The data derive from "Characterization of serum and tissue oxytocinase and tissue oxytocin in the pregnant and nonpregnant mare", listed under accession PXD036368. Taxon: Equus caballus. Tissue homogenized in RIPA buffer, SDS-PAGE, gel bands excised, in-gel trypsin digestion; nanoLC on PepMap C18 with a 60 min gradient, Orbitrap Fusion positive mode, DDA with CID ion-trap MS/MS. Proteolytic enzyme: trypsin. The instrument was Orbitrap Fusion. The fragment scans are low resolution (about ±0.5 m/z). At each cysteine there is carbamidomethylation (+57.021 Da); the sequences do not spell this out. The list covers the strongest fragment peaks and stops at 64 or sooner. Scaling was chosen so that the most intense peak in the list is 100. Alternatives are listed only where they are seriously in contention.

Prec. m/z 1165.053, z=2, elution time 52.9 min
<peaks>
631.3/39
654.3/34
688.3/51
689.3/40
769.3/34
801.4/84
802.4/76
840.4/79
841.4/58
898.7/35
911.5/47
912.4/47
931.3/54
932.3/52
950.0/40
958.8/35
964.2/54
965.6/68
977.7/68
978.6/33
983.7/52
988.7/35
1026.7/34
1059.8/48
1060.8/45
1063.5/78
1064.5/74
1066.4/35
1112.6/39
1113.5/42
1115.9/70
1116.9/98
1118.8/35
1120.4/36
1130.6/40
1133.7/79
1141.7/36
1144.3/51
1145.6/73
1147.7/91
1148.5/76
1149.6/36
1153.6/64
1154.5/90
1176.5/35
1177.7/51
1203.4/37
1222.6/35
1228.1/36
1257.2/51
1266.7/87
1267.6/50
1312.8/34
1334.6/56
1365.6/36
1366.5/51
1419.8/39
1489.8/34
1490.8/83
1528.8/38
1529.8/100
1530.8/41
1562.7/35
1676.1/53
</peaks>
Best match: (-17.03)-QQLDYGIYVINQAGEAM(+15.99)FNR (0.99)
Elemental formula: C103H153N27O33S | Calculated mass: 2328.0845 Da | Protein match: Beta-1,4-galactosyltransferase (B4GALT1, F6SRF3) | Protein positions: 205-224 | Taxon: Equus caballus | Precursor neutral mass: 2328.091 Da | Order not fixed by the main ion series: Q1-Y5, N11-Q12, G14-E15, A16-R20
Peak labels: 631.3 (b5), 654.3 (y5), 688.3 (b6), 801.4 (b7), 840.4 (y7), 911.5 (y8), 1063.5 (b9), 1153.6 (y10), 1266.7 (y11), 1267.6 (y11 isotope), 1365.6 (y12), 1489.8 (b13), 1528.8 (y13)